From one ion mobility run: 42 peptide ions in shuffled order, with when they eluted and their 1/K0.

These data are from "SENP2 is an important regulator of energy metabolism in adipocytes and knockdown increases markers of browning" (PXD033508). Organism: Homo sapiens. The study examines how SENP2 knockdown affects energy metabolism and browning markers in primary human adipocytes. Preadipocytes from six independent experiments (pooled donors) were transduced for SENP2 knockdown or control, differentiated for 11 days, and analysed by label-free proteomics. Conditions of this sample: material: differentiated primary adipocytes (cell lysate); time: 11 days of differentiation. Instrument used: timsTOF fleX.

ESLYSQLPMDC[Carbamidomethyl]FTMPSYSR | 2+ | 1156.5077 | 61.8 min | 1.193
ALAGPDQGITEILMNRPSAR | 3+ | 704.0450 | 49.4 min | 0.889
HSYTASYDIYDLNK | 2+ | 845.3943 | 28.7 min | 1.034
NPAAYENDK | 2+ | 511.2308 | 4.7 min | 0.809
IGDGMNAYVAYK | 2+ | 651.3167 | 26.1 min | 0.920
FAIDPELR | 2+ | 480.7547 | 33.6 min | 0.796
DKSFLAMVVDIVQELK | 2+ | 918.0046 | 81.2 min | 1.119
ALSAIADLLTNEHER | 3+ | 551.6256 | 50.8 min | 0.792
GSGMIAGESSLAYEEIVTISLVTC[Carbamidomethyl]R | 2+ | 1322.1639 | 79.7 min | 1.324
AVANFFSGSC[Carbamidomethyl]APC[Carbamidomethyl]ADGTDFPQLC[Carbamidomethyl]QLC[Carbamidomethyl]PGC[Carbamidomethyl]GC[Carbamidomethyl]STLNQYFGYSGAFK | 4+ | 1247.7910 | 78.7 min | 1.008
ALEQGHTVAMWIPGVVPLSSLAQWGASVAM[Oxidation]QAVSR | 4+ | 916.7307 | 80.4 min | 1.140
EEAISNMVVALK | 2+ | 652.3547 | 43.0 min | 0.925
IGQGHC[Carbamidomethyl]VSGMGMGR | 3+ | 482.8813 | 7.1 min | 0.750
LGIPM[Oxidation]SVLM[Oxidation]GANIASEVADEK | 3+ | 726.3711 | 60.4 min | 0.945
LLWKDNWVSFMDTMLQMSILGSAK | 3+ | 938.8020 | 80.8 min | 0.985
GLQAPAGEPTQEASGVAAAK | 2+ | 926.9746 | 15.3 min | 1.039
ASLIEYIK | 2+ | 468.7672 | 38.3 min | 0.805
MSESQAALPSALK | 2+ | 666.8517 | 22.6 min | 0.929
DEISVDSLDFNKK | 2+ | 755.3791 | 32.0 min | 1.000
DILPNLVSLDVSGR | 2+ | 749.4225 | 62.7 min | 0.977
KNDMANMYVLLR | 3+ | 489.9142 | 43.3 min | 0.764
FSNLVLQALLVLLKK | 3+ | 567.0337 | 80.6 min | 0.833
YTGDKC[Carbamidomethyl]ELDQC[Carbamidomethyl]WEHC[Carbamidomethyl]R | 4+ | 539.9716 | 16.2 min | 0.793
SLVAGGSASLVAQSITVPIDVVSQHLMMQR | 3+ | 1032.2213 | 79.6 min | 1.250
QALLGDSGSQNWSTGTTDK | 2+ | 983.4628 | 25.8 min | 1.104
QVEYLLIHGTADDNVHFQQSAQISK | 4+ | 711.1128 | 36.3 min | 0.908
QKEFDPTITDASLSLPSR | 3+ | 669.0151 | 38.0 min | 0.845
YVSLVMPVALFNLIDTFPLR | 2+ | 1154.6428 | 81.5 min | 1.285
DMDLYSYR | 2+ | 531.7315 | 29.5 min | 0.848
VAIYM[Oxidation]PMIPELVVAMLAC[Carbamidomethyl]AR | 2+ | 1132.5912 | 80.9 min | 1.243
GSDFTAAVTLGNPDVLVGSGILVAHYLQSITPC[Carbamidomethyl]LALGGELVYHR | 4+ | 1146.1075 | 80.7 min | 1.302
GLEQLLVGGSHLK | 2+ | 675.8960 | 44.6 min | 1.006
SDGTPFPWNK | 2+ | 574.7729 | 35.0 min | 0.843
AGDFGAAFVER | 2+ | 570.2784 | 31.3 min | 0.855
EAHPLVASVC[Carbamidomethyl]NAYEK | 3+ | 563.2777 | 18.2 min | 0.856
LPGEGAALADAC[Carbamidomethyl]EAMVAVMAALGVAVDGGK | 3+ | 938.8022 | 81.9 min | 1.148
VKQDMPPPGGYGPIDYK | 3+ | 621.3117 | 22.2 min | 0.802
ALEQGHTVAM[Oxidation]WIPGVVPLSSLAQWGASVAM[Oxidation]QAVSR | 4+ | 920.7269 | 80.2 min | 1.146
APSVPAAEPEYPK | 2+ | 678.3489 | 15.2 min | 0.941
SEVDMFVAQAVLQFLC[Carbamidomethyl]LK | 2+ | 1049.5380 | 81.7 min | 1.293
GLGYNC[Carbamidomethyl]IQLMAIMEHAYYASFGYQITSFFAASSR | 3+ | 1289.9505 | 80.7 min | 1.170
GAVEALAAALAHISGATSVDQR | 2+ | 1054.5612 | 78.8 min | 1.290